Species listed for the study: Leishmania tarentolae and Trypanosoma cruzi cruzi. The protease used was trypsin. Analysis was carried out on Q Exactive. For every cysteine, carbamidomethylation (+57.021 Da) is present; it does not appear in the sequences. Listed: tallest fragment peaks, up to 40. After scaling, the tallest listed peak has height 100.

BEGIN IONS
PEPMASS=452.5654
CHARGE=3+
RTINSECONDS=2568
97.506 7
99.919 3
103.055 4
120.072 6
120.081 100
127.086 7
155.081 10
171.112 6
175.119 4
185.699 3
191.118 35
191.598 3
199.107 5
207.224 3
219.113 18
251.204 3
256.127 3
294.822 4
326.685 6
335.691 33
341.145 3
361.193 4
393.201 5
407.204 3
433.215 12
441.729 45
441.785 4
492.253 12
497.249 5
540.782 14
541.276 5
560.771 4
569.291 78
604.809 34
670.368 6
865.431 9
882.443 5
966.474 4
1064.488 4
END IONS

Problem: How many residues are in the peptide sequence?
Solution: Length: 12 residues.

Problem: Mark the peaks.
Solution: 120.081 = imm. F | 127.086 = internal-GP-CO | 155.081 = internal-GP | 171.112 = internal-PT-CO | 175.119 = y(1) | 191.118 = a(2) | 199.107 = internal-PT | 219.113 = b(2) | 256.127 = internal-GPT | 335.691 = y(5) 2+ | 341.145 = internal-PDQ | 393.201 = y(6) 2+ | 433.215 = y(7)-NH3 2+ | 441.729 = y(7) 2+ | 492.253 = y(8) 2+ | 497.249 = internal-DQPR | 540.782 = y(9) 2+ | 569.291 = y(10) 2+ | 604.809 = y(11) 2+ | 670.368 = y(5) | 865.431 = y(7)-NH3 | 966.474 = y(8)-NH3

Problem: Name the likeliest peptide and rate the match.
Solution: FAGPTPDQPRNR - 0.99

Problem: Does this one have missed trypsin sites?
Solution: After R10; 1 in total.

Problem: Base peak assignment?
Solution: You are looking at imm. F at m/z 120.081, which corresponds to the immonium ion of phenylalanine.

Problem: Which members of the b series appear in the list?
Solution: b2.

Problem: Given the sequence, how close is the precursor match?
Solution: Calculation gives m/z 452.5653, hence an error of +0.1 ppm.